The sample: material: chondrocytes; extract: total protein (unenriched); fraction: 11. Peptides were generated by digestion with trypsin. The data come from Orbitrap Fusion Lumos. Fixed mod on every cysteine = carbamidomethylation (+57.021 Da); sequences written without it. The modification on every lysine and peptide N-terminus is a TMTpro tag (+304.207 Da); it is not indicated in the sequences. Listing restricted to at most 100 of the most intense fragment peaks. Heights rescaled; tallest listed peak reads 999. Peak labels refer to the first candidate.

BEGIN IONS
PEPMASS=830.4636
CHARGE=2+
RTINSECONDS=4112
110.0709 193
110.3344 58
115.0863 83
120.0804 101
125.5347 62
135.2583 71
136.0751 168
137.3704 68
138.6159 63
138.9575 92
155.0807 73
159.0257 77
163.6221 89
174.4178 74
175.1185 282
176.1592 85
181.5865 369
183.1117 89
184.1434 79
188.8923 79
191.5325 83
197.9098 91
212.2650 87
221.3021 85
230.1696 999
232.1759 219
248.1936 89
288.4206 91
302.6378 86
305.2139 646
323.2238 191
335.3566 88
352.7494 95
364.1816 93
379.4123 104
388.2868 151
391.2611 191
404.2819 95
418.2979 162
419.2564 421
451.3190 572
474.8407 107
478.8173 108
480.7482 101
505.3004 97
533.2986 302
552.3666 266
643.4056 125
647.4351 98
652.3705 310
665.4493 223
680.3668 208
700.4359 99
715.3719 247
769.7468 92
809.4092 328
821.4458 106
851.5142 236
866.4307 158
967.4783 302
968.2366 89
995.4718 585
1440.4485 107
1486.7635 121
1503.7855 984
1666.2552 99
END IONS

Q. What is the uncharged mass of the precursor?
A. 1658.913 Da, i.e. (m/z − 1.00728) × 2.

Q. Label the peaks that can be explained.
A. imm. F at 120.0804, cleaved tag at 305.2139, a1 at 391.2611, b1 at 419.2564, y1 at 451.3190, a2 at 505.3004, b2 at 533.2986, y2 at 552.3666, y3-H2O at 647.4351, a3 at 652.3705, y3 at 665.4493, b3 at 680.3668, b4 at 809.4092, y5 at 851.5142, b5 at 866.4307, a6 at 967.4783, b6 at 995.4718

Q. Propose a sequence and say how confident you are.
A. NNFEGEITK
Confidence in the match: very high

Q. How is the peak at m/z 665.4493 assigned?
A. m/z 665.4493 is assigned as y3, that is, the last 3 residues (ITK), charge 1+.

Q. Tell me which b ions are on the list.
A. b1, b2, b3, b4, b5 and b6.

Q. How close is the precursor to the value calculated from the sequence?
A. Error +0.1 ppm vs. calculated m/z 830.4635.